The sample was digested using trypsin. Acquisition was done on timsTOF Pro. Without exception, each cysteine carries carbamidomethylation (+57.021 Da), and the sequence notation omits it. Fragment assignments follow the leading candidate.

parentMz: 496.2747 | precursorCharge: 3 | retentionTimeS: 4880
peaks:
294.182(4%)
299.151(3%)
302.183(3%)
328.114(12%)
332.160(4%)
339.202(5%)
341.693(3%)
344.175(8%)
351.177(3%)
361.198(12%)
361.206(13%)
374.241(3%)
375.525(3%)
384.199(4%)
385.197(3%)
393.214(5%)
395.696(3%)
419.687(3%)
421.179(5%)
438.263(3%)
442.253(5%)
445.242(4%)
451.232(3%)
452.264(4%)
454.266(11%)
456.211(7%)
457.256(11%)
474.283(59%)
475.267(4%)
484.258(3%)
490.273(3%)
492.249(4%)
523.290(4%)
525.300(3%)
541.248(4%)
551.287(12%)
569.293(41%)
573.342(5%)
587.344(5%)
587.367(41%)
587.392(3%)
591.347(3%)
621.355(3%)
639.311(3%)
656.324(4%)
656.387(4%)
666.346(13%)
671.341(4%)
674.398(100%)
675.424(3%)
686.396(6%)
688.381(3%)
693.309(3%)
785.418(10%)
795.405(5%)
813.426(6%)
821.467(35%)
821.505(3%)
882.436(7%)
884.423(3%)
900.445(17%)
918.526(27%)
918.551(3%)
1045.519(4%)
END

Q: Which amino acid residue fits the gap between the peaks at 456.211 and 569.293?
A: The difference is 113.082, which corresponds to leucine or isoleucine (L/I), residue mass 113.084.

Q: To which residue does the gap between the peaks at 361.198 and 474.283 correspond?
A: It works out to 113.085, which fits leucine or isoleucine (L/I) (residue mass 113.084).

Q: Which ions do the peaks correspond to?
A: y2 +WR = 361.198; y3 +I = 474.283; y4 +I = 587.367; y5 +S = 674.398; y6 +F = 821.467; y7 +P = 918.526; y11++ = 686.396; b3 +DPD = 328.114; b4 +K = 456.211; b5 +L = 569.293; b6 +P = 666.346; b8 +FS = 900.445; y2-NH3 = 344.175; y3-NH3 = 457.256; y5-H2O = 656.387; b5-H2O = 551.287; b7-H2O = 795.405; b8-H2O = 882.436; parent-H2O+++ = 490.273; int PFS = 332.160; int LPFS = 445.242; int PDKL = 454.266

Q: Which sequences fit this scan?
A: DPDKLPFSIIWR [99%]